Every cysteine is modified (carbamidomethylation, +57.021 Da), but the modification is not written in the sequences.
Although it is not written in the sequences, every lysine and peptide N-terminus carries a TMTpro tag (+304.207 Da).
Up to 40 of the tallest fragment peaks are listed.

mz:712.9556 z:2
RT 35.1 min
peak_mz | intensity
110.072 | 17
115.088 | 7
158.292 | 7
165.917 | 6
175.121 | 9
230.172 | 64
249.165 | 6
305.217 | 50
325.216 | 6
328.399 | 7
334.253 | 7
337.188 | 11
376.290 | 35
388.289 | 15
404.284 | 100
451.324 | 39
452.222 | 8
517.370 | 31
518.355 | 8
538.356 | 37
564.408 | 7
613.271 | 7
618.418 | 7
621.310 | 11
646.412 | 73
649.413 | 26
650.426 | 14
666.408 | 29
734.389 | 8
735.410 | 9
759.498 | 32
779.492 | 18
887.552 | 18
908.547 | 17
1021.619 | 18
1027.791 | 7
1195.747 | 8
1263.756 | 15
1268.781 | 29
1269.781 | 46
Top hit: VIEIQSK [99%]
Modifications: only the fixed ones | Molecular formula: C52[13C]14H115N11[15N]4O18 | Calculated monoisotopic mass: 1423.8896 Da | Precursor mass error: +5.0 ppm | Share of listed intensity explained: 58% | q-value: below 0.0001 | Protein's organism: Mus musculus | Precursor neutral mass: 1423.897 Da
Labelled peaks: 305.217 whole tag | 376.290 a1 | 404.284 b1 | 451.324 y1 | 517.370 b2 | 538.356 y2 | 618.418 a3 | 646.412 b3 | 666.408 y3 | 759.498 b4 | 779.492 y4 | 887.552 b5 | 908.547 y5 | 1021.619 y6

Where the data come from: The material is from Mus musculus. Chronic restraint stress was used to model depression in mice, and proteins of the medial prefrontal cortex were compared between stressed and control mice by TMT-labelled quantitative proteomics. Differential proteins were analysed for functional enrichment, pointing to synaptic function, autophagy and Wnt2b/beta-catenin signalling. Sample details: material: medial prefrontal cortex. The protein sample was treated with trypsin for digestion. Instrument | Orbitrap Fusion Lumos.